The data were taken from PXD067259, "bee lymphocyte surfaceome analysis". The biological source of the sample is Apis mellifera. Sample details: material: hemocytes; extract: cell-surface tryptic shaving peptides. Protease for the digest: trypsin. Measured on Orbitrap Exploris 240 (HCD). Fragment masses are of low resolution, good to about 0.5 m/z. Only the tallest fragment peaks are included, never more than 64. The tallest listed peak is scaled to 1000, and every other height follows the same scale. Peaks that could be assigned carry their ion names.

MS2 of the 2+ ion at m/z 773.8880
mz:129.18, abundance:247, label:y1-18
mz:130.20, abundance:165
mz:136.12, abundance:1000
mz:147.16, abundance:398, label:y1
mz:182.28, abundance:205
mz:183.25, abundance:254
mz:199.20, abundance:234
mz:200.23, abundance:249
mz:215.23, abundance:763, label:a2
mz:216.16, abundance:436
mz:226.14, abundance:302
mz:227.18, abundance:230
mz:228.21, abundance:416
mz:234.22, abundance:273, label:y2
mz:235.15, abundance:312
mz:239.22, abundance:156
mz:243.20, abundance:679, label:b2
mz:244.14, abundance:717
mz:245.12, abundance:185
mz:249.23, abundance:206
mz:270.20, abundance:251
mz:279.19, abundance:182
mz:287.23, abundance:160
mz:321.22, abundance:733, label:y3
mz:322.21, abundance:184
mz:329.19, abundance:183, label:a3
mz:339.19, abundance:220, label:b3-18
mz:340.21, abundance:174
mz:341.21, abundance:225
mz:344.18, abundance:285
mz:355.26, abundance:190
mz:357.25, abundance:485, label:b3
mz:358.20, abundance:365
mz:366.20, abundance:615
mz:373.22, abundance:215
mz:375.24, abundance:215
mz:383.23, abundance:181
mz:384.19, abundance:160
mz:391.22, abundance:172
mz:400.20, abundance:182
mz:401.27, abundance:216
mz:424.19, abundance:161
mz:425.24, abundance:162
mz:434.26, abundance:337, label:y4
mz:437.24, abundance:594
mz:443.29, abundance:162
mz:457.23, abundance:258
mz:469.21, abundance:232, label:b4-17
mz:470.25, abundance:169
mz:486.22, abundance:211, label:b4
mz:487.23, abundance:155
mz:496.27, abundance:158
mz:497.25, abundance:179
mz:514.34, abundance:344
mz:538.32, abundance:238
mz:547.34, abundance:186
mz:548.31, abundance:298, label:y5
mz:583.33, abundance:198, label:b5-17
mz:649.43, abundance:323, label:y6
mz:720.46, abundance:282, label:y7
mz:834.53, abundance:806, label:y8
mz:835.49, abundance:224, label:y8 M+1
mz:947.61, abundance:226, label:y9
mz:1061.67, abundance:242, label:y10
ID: LENENINATNISSK (firm)
Modifications: none
Molecular formula: C63H107N19O26
Theoretical neutral mass: 1545.7635 Da
Explained intensity: 38%
Backbone bonds with an ion: 12 of 13
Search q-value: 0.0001
From protein: Kinesin-like protein (551109, A0A7M7R7T6)
Position in protein: 892-905
Protein's organism: Apis mellifera
Order not fixed by the main ion series: L1-E2